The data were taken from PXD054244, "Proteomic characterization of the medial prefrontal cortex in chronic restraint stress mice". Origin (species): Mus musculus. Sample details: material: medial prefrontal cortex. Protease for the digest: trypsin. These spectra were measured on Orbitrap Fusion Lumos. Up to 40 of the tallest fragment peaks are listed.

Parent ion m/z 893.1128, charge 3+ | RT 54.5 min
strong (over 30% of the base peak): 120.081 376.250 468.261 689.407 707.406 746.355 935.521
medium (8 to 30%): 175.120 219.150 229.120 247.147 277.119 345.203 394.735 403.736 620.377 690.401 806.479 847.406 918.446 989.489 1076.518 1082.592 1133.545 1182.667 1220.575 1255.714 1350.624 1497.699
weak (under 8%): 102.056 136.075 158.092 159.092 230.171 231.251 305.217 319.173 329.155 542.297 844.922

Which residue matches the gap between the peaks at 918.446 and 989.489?
The residue mass of alanine (A) is 71.037, which matches the gap of 71.043.

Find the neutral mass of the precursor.
2676.317 Da, calculated as (m/z − 1.00728) × 3.

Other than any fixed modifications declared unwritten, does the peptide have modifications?
Yes, it has a TMTpro tag on the N-terminus.

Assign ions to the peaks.
y(1) +R: 175.12
y(3) +SG: 319.17
y(8): 746.36
y(9) +T: 847.41
y(10) +A: 918.45
y(11) +A: 989.49
y(12) +S: 1076.52
y(13) +G: 1133.55
y(14) +S: 1220.58
b(1) +(+304.21)-A: 376.25
b(3) +PF: 620.38
b(4) +S: 707.41
b(5) +V: 806.48
b(6) +E: 935.52
b(7) +F: 1082.59
y(1)-NH3: 158.09
b(4)-H2O: 689.41
int(FV-CO): 219.15
int(VE): 229.12
int(FV): 247.15
int(EF): 277.12
Imm-E: 102.06
Imm-F: 120.08
intact tag: 305.22

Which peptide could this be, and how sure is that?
{"(+304.21)-APFSVEFVFESGSAATGGNQASGR": "confident, 99%"}

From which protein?
Mannosyl-oligosaccharide glucosidase (Mogs, Q80UM7), residues 325 to 348.

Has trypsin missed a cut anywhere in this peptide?
Zero missed sites.

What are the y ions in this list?
y1, y3, y8, y9, y10, y11, y12, y13 and y14.

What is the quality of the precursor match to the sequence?
The calculated m/z equals 893.1108; accordingly, the error equals +2.3 ppm.